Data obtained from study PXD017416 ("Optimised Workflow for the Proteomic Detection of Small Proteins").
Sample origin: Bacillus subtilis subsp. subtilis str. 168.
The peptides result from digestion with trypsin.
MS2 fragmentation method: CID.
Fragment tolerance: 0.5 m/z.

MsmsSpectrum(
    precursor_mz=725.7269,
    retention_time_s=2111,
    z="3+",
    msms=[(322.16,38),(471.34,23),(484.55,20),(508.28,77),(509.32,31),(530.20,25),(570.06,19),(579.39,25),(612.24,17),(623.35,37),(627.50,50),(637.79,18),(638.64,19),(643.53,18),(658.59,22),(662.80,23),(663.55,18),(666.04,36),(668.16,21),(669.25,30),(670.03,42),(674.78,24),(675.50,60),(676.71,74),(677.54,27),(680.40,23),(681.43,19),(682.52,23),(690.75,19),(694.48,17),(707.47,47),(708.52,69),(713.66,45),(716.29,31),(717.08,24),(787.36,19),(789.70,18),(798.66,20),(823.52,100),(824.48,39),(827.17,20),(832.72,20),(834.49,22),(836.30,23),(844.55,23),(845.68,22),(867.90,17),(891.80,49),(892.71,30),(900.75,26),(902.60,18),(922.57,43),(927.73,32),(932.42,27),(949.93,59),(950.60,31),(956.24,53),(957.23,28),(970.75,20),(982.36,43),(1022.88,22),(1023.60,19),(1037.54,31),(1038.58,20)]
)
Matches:
- IVEKQKEIGLDVVTDGEFR [99%]
Mods: none | Formula: C96H159N25O32 | Monoisotopic mass: 2174.1583 Da | Precursor mass error: +0.3 ppm | Share of listed intensity explained: 35% | Cleavages seen: 8 of 18 | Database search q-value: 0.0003 | Residues whose order the peaks leave open: I1-V2, E3-Q5, K6-L10, V13-T14, G16-E17, F18-R19
Peak identities:
* 322.16 = y2
* 508.28 = y4
* 509.32 = y4 M+1
* 570.06 = b10^2
* 623.35 = y5
* 627.50 = b11^2
* 708.52 = b6-18
* 789.70 = y14^2
* 823.52 = y7
* 824.48 = y7 M+1
* 834.49 = b15^2
* 922.57 = y8
* 927.73 = b17^2
* 950.60 = b8-18
* 982.36 = y17^2
* 1037.54 = y9
* 1038.58 = y9 M+1